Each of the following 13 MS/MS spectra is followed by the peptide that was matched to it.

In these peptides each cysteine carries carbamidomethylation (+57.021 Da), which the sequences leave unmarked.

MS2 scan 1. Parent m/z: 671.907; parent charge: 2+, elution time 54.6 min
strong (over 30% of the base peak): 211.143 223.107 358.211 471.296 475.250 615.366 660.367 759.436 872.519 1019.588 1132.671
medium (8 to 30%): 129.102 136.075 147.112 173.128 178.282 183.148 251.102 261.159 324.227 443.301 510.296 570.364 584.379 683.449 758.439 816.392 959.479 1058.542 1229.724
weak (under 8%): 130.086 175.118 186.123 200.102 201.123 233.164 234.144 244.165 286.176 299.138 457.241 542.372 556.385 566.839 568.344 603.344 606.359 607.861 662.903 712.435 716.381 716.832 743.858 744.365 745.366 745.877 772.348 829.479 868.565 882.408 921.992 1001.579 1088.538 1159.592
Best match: IPLFLVGKPGSSK
ID confidence: 99%
Modifications: none | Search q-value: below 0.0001 | Precursor neutral mass: 1341.799 Da
Ion assignments: 129.102 y(1)-H2O | 130.086 y(1)-NH3 | 147.112 y(1) | 183.148 a(2) | 186.123 GK internal | 211.143 b(2) | 233.164 LF-CO internal | 234.144 y(2) | 261.159 LF internal | 324.227 b(3) | 358.211 PLF internal | 443.301 a(4) | 457.241 y(5)-H2O | 471.296 b(4) | 475.250 y(5) | 510.296 y(10) 2+ | 556.385 a(5) | 566.839 y(11) 2+ | 570.364 PLFLV internal | 584.379 b(5) | 603.344 y(6) | 606.359 y(12)-H2O 2+ | 615.366 y(12) 2+ | 660.367 y(7) | 662.903 parent-H2O 2+ | 683.449 b(6) | 759.436 y(8) | 868.565 b(8) | 872.519 y(9) | 1001.579 y(10)-H2O | 1019.588 y(10) | 1132.671 y(11) | 1229.724 y(12)

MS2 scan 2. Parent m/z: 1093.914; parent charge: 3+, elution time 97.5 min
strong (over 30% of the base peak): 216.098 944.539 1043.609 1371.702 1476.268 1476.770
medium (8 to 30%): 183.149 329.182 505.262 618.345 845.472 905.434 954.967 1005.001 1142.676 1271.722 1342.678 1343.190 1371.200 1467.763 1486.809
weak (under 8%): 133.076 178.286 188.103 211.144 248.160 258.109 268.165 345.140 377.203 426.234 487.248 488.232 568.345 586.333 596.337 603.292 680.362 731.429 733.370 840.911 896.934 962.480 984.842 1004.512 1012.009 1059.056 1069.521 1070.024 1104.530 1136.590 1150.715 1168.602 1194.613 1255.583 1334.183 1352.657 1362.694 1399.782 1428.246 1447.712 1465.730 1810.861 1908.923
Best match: TNLPLGPSIDTHGETFLSQEVVVNLLQETK
ID confidence: 90%
Modifications: none | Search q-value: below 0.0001 | Precursor neutral mass: 3278.720 Da
Ion assignments: 183.149 LP-CO internal | 188.103 a(2) | 211.144 LP internal | 216.098 b(2) | 248.160 y(2) | 258.109 QE internal | 268.165 PLG internal | 329.182 b(3) | 345.140 SQE internal | 377.203 y(3) | 426.234 b(4) | 487.248 y(4)-H2O | 488.232 y(4)-NH3 | 505.262 y(4) | 568.345 a(6) | 596.337 b(6) | 618.345 y(5) | 731.429 y(6) | 840.911 b(16) 2+ | 845.472 y(7) | 944.539 y(8) | 1005.001 b(19) 2+ | 1043.609 y(9) | 1069.521 b(20) 2+ | 1070.024 b(20) 2+ M+1 | 1136.590 y(20) 2+ | 1142.676 y(10) | 1271.722 y(11) | 1334.183 y(24)-NH3 2+ | 1362.694 y(25)-NH3 2+ | 1371.200 y(25) 2+ | 1371.702 y(25) 2+ M+1 | 1399.782 y(12) | 1467.763 y(27)-NH3 2+ | 1476.268 y(27) 2+ | 1476.770 y(27) 2+ M+1 | 1486.809 y(13)

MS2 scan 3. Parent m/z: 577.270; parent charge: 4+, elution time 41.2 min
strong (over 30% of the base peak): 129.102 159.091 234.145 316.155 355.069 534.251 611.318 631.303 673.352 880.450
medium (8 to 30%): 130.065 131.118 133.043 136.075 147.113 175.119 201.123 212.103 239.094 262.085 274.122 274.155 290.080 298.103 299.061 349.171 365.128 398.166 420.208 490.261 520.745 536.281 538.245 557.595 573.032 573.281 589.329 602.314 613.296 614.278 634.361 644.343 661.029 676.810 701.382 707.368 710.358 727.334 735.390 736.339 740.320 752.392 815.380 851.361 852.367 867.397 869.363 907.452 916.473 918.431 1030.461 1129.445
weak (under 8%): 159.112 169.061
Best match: EGEQKGEEMEKLTWPNADSK
ID confidence: 90%
Modifications: none | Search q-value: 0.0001 | Precursor neutral mass: 2305.051 Da
Ion assignments: 129.102 y(1)-H2O | 147.113 y(1) | 159.091 imm. W | 169.061 b(2)-H2O | 234.145 y(2) | 298.103 b(3)-H2O | 316.155 y(6) 2+ | 349.171 y(3) | 398.166 PNAD internal | 420.208 y(4) | 534.251 y(5) | 613.296 y(6)-H2O | 614.278 y(6)-NH3 | 631.303 y(6) | 736.339 b(13)-H2O 2+ | 740.320 b(7)-H2O | 869.363 b(8)-H2O | 918.431 y(8) | 1129.445 b(10)-H2O

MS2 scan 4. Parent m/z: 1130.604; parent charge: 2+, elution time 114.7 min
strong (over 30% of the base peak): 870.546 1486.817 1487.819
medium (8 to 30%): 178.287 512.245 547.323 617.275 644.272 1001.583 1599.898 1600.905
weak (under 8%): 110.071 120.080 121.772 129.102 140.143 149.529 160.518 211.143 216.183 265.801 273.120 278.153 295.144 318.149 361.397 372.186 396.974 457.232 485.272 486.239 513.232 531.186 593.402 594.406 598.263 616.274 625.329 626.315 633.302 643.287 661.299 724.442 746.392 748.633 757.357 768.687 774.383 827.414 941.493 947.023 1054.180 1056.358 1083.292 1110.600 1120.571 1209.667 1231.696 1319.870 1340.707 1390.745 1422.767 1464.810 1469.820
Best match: MSANSGLLPASMVMPLLGLVMK
ID confidence: 90%
Modifications: none | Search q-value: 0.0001 | Precursor neutral mass: 2259.193 Da
Ion assignments: 129.102 y(1)-H2O | 273.120 SAN internal | 278.153 y(2) | 318.149 SMV internal | 372.186 NSGL internal | 486.239 PASMV internal | 531.186 b(6)-NH3 | 547.323 y(5) | 593.402 PLLGLV internal | 617.275 PASMVM internal | 633.302 a(7) | 643.287 b(7)-H2O | 644.272 b(7)-NH3 | 661.299 b(7) | 757.357 b(8)-NH3 | 774.383 b(8) | 870.546 y(8) | 1001.583 y(9) | 1231.696 y(11) | 1486.817 y(14) | 1487.819 y(14) M+1 | 1599.898 y(15) | 1600.905 y(15) M+1

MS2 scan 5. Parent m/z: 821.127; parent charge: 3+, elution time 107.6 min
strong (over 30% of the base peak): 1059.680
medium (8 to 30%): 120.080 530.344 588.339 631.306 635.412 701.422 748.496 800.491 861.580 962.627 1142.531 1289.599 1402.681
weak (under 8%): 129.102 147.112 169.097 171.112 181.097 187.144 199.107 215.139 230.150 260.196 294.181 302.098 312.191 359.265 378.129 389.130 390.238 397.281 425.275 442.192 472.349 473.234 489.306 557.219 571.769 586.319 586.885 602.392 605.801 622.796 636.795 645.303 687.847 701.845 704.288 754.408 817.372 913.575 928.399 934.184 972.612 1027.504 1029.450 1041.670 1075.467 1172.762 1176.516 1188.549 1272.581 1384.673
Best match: ITKNEPASADDFLPTLIYIVLK
ID confidence: 99%
Modifications: none | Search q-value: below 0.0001 | Precursor neutral mass: 2460.359 Da
Ion assignments: 120.080 imm. F | 129.102 y(1)-H2O | 147.112 y(1) | 169.097 PA internal | 171.112 PT-CO internal | 181.097 PT-H2O internal | 187.144 a(2) | 199.107 PT internal | 215.139 b(2) | 230.150 TK internal | 260.196 y(2) | 294.181 LPT-H2O internal | 302.098 ADD internal | 312.191 LPT internal | 359.265 y(3) | 378.129 DDF internal | 389.130 SADD internal | 390.238 LIY internal | 425.275 LPTL internal | 442.192 PASAD internal | 472.349 y(4) | 473.234 TKNE internal | 489.306 IYIV internal | 530.344 y(9) 2+ | 557.219 PASADD internal | 571.769 b(11) 2+ | 586.319 b(5) | 586.885 y(10) 2+ | 588.339 PTLIY internal | 635.412 y(5) | 636.795 b(12)-NH3 2+ | 645.303 b(12) 2+ | 701.422 PTLIYI internal | 701.845 b(13) 2+ | 748.496 y(6) | 754.408 b(7) | 861.580 y(7) | 962.627 y(8) | 1027.504 b(10) | 1041.670 y(9)-H2O | 1059.680 y(9) | 1142.531 b(11) | 1172.762 y(10) | 1272.581 b(12)-NH3 | 1289.599 b(12) | 1384.673 b(13)-H2O | 1402.681 b(13)

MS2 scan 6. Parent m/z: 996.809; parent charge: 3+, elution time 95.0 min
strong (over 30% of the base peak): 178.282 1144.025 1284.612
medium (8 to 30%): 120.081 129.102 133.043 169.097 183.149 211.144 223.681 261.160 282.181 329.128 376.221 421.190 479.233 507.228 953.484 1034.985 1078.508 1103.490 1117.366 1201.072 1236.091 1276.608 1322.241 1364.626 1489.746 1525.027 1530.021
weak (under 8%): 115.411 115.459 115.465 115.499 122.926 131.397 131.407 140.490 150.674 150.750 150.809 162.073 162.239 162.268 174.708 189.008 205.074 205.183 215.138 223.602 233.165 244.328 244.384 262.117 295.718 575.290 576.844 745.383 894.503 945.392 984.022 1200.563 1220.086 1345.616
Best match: FLCPAIMSPSLFNLMQEYPDDRTSR
ID confidence: 90%
Modifications: only the fixed ones | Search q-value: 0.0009 | Precursor neutral mass: 2987.405 Da
Ion assignments: 120.081 imm. F | 133.043 imm. C(cam) | 233.165 a(2) | 261.160 b(2) | 282.181 PAI internal | 329.128 CPA internal | 421.190 b(3) | 1034.985 y(17) 2+ | 1078.508 y(18) 2+ | 1144.025 y(19) 2+ | 1200.563 y(20) 2+ | 1236.091 y(21) 2+ | 1284.612 y(22) 2+ | 1364.626 y(23) 2+

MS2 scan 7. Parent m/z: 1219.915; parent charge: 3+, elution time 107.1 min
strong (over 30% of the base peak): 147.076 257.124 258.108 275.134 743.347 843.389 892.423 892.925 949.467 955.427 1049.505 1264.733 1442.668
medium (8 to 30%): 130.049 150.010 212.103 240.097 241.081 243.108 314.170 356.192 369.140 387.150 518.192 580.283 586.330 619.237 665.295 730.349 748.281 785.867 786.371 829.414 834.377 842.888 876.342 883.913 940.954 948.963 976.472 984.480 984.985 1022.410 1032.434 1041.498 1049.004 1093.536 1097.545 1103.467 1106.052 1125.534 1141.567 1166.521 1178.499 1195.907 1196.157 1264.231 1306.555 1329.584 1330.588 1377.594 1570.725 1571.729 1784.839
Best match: NITGHGYPDPNYLQNVLAELAAQGVTEDCLEQQ
ID confidence: 99%
Modifications: only the fixed ones | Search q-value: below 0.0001 | Precursor neutral mass: 3656.723 Da
Ion assignments: 130.049 y(1)-NH3 | 147.076 y(1) | 212.103 PN internal | 243.108 QN internal | 257.124 y(2)-H2O | 258.108 y(2)-NH3 | 275.134 y(2) | 314.170 LAE internal | 356.192 LQN internal | 387.150 y(3)-NH3 | 518.192 EDCL internal | 580.283 b(6) | 665.295 b(12) 2+ | 730.349 PNYLQN internal | 743.347 b(7) | 785.867 b(14) 2+ | 786.371 b(14) 2+ M+1 | 834.377 b(15)-NH3 2+ | 842.888 b(15) 2+ | 843.389 b(15) 2+ M+1 | 883.913 b(16)-NH3 2+ | 892.423 b(16) 2+ | 892.925 b(16) 2+ M+1 | 948.963 b(17) 2+ | 949.467 b(17) 2+ M+1 | 955.427 b(9) | 984.480 b(18) 2+ | 984.985 b(18) 2+ M+1 | 1022.410 y(8) | 1049.004 b(19) 2+ | 1049.505 b(19) 2+ M+1 | 1103.467 y(9)-H2O | 1166.521 b(11) | 1178.499 y(10) | 1306.555 y(11) | 1329.584 b(12) | 1330.588 b(12) M+1 | 1377.594 y(12) | 1442.668 b(13) | 1570.725 b(14) | 1571.729 b(14) M+1

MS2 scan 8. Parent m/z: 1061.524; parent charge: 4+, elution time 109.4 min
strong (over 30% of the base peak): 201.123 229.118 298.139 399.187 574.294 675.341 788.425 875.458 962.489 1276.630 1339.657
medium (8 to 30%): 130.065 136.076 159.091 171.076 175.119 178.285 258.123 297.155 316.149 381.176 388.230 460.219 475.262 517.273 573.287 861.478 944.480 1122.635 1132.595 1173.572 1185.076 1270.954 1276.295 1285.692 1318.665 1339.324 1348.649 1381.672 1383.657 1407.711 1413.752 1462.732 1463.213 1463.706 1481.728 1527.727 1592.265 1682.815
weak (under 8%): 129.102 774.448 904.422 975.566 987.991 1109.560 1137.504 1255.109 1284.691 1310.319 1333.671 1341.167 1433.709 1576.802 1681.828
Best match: DLSTPAQYALMEKDALQVAQEMKAEYWAVSSLTGENVR
ID confidence: 90%
Modifications: none | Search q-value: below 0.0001 | Precursor neutral mass: 4242.067 Da
Ion assignments: 136.076 imm. Y | 159.091 imm. W | 175.119 y(1) | 201.123 a(2) | 229.118 b(2) | 258.123 WA internal | 297.155 PAQ internal | 298.139 b(3)-H2O | 316.149 b(3) | 388.230 y(3) | 399.187 b(4)-H2O | 460.219 PAQY internal | 517.273 y(4) | 574.294 y(5) | 675.341 y(6) | 788.425 y(7) | 875.458 y(8) | 944.480 y(9)-H2O | 962.489 y(9) | 987.991 b(18) 2+ | 1132.595 y(11) | 1276.295 y(34) 3+ | 1276.630 y(34) 3+ M+1 | 1318.665 y(12) | 1381.672 b(25) 2+ | 1463.213 b(26) 2+ | 1463.706 b(26) 2+ M+1 | 1481.728 y(13) | 1592.265 y(28) 2+ | 1681.828 y(15)

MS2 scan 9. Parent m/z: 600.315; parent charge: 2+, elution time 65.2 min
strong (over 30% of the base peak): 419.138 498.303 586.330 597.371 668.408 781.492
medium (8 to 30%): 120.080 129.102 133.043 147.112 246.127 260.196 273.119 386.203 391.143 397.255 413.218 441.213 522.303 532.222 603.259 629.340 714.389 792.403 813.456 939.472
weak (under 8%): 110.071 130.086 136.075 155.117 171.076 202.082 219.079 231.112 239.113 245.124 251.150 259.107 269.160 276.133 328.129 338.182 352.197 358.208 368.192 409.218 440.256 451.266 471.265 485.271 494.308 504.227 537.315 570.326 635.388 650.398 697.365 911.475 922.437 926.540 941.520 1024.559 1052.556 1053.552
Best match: (-17.03)-QFCIAVTHLK
ID confidence: 99%
Modifications: cyclisation to pyroglutamate on the N-terminus | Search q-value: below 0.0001 | Precursor neutral mass: 1198.615 Da
Ion assignments: 110.071 imm. H | 120.080 imm. F | 129.102 y(1)-H2O | 130.086 y(1)-NH3 | 133.043 imm. C(cam) | 147.112 y(1) | 231.112 a(2) | 239.113 TH internal | 251.150 HL internal | 259.107 b(2) | 260.196 y(2) | 338.182 VTH internal | 352.197 THL internal | 391.143 a(3) | 397.255 y(3) | 409.218 AVTH internal | 419.138 b(3) | 451.266 VTHL internal | 471.265 y(8) 2+ | 498.303 y(4) | 504.227 a(4) | 532.222 b(4) | 597.371 y(5) | 603.259 b(5) | 650.398 y(6)-H2O | 668.408 y(6) | 781.492 y(7) | 941.520 y(8)

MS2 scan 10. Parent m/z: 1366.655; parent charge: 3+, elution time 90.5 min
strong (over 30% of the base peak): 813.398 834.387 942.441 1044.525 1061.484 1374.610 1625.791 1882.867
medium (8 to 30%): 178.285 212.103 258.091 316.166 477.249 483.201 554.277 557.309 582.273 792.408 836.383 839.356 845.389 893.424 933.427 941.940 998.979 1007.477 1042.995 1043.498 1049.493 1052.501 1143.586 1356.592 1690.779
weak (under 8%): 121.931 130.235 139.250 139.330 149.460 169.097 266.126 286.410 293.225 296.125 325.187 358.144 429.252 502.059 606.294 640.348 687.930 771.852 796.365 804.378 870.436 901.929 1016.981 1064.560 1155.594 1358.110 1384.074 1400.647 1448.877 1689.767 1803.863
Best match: HQPTGPWEQPSEPAFIQTALPCPPCQVPIPMECLGK
ID confidence: 90%
Modifications: only the fixed ones | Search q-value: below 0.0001 | Precursor neutral mass: 4096.943 Da
Ion assignments: 169.097 PA internal | 258.091 PC internal | 266.126 b(2) | 316.166 PAF internal | 325.187 QVP internal | 358.144 PME internal | 429.252 PAFI internal | 477.249 y(4) | 483.201 PPCQ internal | 557.309 PAFIQ internal | 582.273 PPCQV internal | 606.294 y(5) | 771.852 b(14) 2+ | 804.378 b(7) | 813.398 y(14) 2+ | 834.387 y(7) | 836.383 b(15)-H2O 2+ | 845.389 b(15) 2+ | 893.424 y(15) 2+ | 901.929 b(16) 2+ | 933.427 b(8) | 941.940 y(16) 2+ | 942.441 y(16) 2+ M+1 | 1007.477 b(18)-H2O 2+ | 1042.995 b(19)-H2O 2+ | 1043.498 b(19)-NH3 2+ | 1044.525 y(9) | 1061.484 b(9) | 1143.586 y(10) | 1356.592 b(12)-H2O | 1374.610 b(12) | 1625.791 y(14) | 1689.767 b(15) | 1690.779 b(15) M+1 | 1882.867 y(16)

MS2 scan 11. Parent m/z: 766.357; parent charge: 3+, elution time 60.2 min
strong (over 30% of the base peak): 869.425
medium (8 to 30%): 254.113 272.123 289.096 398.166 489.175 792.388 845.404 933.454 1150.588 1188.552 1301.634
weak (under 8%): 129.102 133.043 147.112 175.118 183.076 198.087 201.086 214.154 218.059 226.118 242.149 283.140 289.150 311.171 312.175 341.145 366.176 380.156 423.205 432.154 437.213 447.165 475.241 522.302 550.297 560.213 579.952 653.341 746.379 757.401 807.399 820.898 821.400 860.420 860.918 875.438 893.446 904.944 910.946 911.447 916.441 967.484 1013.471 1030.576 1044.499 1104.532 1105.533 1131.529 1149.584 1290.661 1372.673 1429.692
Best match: (+42.01)-ASACGAPGPGGALGSQAPSWYHR
ID confidence: 99%
Modifications: acetylation on the N-terminus | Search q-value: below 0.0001 | Precursor neutral mass: 2296.049 Da
Ion assignments: 133.043 imm. C(cam) | 175.118 y(1) | 183.076 b(2)-H2O | 201.086 b(2) | 218.059 CG internal | 226.118 GAP internal | 242.149 GAL internal | 254.113 b(3)-H2O | 272.123 b(3) | 283.140 GAPG internal | 289.096 ACG internal | 312.175 y(2) | 366.176 PGPGG internal | 423.205 y(6) 2+ | 432.154 b(4) | 437.213 PGPGGA internal | 475.241 y(3) | 489.175 b(5) | 560.213 b(6) | 792.388 y(15) 2+ | 820.898 y(16) 2+ | 821.400 y(16) 2+ M+1 | 845.404 y(6) | 860.420 y(17)-H2O 2+ | 860.918 y(17)-NH3 2+ | 869.425 y(17) 2+ | 904.944 y(18) 2+ | 916.441 y(7) | 933.454 y(19) 2+ | 1013.471 y(20) 2+ | 1044.499 y(8) | 1131.529 y(9) | 1188.552 y(10) | 1301.634 y(11) | 1372.673 y(12) | 1429.692 y(13)

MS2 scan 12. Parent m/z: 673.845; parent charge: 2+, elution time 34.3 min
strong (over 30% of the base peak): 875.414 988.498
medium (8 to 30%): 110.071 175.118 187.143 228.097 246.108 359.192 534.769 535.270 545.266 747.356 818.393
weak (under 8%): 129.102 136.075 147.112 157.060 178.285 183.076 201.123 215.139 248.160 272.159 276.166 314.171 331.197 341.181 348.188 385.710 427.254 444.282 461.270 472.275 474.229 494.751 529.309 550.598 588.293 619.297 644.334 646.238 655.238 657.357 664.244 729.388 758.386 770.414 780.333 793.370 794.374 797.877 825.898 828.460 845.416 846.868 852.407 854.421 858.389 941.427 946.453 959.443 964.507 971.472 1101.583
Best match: SSALLGAQCQGVR
ID confidence: 99%
Modifications: only the fixed ones | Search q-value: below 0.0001 | Precursor neutral mass: 1345.675 Da
Ion assignments: 157.060 b(2)-H2O | 175.118 y(1) | 228.097 b(3)-H2O | 246.108 b(3) | 272.159 SAL internal | 331.197 a(4) | 341.181 b(4)-H2O | 359.192 b(4) | 444.282 a(5) | 472.275 b(5) | 494.751 y(9) 2+ | 619.297 y(5) | 747.356 y(6) | 818.393 y(7) | 858.389 y(8)-NH3 | 875.414 y(8) | 971.472 y(9)-NH3 | 988.498 y(9) | 1101.583 y(10)

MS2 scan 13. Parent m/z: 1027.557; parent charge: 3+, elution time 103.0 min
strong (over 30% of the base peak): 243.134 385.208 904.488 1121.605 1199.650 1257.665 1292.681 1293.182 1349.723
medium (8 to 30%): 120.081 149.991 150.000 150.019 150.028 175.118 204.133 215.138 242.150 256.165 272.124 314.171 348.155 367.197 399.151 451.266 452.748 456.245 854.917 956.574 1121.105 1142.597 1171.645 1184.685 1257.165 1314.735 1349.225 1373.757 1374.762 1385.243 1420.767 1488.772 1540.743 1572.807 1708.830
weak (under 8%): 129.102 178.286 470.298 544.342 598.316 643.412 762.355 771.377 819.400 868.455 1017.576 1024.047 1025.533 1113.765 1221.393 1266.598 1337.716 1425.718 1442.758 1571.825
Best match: LEAALADGVPVALRTDDWAVLPLAGDYLR
ID confidence: 90%
Modifications: none | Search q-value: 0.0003 | Precursor neutral mass: 3079.649 Da
Ion assignments: 175.118 y(1) | 215.138 a(2) | 242.150 LAG internal | 243.134 b(2) | 256.165 AAL internal | 272.124 EAA internal | 314.171 b(3) | 367.197 b(4)-H2O | 385.208 b(4) | 451.266 y(3) | 452.748 y(8) 2+ | 904.488 y(8) | 1017.576 y(9) | 1121.105 y(20) 2+ | 1373.757 y(12) | 1374.762 y(12) M+1 | 1488.772 y(13)

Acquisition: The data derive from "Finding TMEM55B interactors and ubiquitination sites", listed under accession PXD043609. Organism(s): Homo sapiens. Conditions of this sample: strain: U2OS; material: cells; genotype: overexpression of TMEM55B-GFP; extract: GFP immunoprecipitation, gel bands. The peptides result from digestion with trypsin. The measurements used Orbitrap Fusion Lumos as the mass spectrometer and HCD for fragmentation.